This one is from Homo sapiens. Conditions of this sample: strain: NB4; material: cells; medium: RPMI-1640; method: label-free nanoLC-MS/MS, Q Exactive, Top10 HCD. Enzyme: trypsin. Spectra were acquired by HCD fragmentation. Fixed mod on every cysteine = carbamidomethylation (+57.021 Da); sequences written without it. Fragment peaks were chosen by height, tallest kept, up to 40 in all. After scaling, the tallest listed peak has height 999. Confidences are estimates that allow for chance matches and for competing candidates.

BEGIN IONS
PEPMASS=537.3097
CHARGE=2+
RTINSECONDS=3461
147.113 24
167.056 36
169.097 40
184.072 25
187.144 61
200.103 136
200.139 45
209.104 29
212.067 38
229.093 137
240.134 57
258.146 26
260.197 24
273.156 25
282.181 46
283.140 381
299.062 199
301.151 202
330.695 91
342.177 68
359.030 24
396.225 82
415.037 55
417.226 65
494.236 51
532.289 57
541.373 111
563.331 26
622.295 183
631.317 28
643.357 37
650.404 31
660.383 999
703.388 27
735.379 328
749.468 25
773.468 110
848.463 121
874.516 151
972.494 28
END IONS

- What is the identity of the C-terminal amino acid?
  K = lysine.

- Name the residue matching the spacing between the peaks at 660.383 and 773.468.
  Here the gap is 113.085, a match for leucine or isoleucine (L/I) with its residue mass of 113.084.

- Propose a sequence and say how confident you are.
  (carb)-GVTIPYRPK (almost certain)

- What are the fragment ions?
  147.11 (y1), 563.33 (y4), 660.38 (y5), 330.70 (y5^2), 773.47 (y6), 874.52 (y7), 200.10 (b2), 301.15 (b3), 643.36 (y5-17), 283.14 (b3-18), 396.23 (b4-18), 273.16 (a3), 417.23 (internal-PYR)

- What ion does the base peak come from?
  mz=660.383; ion=y5; description=the last 5 residues (PYRPK), charge 1+

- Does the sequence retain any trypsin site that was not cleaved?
  Zero missed sites.

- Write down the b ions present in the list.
  b2 and b3.

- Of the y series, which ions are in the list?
  y1, y4, y5, y6 and y7.